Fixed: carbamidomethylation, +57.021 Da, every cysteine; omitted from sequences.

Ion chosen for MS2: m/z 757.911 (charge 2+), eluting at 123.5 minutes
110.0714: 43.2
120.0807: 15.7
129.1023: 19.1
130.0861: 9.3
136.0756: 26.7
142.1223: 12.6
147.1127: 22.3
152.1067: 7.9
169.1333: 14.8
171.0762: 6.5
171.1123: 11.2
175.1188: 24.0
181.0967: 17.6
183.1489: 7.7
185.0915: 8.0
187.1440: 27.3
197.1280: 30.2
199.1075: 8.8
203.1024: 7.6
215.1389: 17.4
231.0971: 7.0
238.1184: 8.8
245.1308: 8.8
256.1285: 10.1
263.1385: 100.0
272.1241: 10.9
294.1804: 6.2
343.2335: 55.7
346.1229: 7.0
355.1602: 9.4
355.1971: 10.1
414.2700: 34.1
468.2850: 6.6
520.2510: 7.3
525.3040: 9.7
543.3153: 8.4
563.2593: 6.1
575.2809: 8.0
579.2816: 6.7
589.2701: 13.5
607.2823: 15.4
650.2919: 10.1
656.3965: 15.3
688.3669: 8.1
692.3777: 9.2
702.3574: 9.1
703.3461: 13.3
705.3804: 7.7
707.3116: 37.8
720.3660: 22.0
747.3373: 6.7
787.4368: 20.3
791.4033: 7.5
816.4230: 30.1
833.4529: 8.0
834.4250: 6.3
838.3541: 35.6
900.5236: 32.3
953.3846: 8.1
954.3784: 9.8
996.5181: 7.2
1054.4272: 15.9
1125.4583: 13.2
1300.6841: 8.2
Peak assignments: 147.1127 is y1 +K, 343.2335 is y3 +PV, 414.2700 is y4 +A, 543.3153 is y5 +E, 656.3965 is y6 +L, 787.4368 is y7 +M, 900.5236 is y8 +L, 1300.6841 is y12, 215.1389 is b2 +LT, 129.1023 is y1-H2O, 130.0861 is y1-NH3, 525.3040 is y5-H2O, 197.1280 is b2-H2O, 187.1440 is a2, 272.1241 is int DGV, 346.1229 is int TED
Putative IDs:
- LTEDGVLMLEAPVK: 99%
Formula: C67H115N15O22S
Monoisotopic mass: 1513.8062 Da
Share of listed intensity explained: 32%
Protein: Major egg antigen (A0A5K4F2D7)
Position in protein: 207-220
Measured neutral mass: 1513.807 Da

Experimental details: Organism of origin: Schistosoma mansoni. Cleavage enzyme: trypsin.